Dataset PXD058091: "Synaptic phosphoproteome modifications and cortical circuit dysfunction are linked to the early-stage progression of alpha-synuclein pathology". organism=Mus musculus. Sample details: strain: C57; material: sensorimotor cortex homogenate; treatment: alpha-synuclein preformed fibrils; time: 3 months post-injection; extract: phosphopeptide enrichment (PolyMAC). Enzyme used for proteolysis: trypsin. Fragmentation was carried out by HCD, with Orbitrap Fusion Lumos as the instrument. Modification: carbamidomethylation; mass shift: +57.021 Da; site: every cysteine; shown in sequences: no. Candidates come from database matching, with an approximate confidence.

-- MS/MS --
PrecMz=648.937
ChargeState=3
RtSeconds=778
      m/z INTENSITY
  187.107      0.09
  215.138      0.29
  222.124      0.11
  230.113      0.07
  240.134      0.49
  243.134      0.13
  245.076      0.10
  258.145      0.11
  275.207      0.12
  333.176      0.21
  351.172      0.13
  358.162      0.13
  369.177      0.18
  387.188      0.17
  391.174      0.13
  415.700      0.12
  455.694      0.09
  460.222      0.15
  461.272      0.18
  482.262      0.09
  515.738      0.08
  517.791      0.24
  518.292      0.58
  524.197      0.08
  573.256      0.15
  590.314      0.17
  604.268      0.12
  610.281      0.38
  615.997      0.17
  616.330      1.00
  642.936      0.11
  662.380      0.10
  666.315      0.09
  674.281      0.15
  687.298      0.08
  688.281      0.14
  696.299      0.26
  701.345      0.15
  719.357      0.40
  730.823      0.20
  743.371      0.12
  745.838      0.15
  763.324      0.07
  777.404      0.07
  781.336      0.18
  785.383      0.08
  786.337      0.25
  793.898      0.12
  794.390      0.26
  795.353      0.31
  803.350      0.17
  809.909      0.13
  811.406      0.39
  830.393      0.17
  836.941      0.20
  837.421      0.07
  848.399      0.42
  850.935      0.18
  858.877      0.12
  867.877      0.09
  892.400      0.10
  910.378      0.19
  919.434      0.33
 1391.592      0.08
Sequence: EKEIS[Phospho]DDEAEEEKGEK 99%
Modified residues: phosphorylation on S5
Chemical formula: C75H122N19O39P
Matched intensity: 36%
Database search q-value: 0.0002
Organism: Mus musculus
Order not fixed by the main ion series: E1-K2, I4-E8, G14-K16
Ion assignments: 333.176 [y3 +GEK], 461.272 [y4 +K], 590.314 [y5 +E], 719.357 [y6 +E], 848.399 [y7 +E], 919.434 [y8 +A], 460.222 [y8^2+], 258.145 [b2 +EK], 387.188 [b3 +E], 701.345 [y6-H2O], 830.393 [y7-H2O], 415.700 [y7-H2O^2+], 515.738 [y9-H2O^2+], 573.256 [y10-H2O^2+], 674.281 [y12-H3PO4^2+], 730.823 [y13-H3PO4^2+], 240.134 [b2-H2O], 369.177 [b3-H2O], 482.262 [b4-H2O], 786.337 [b14-H3PO4^2+], 642.936 [parent-H2O^3+]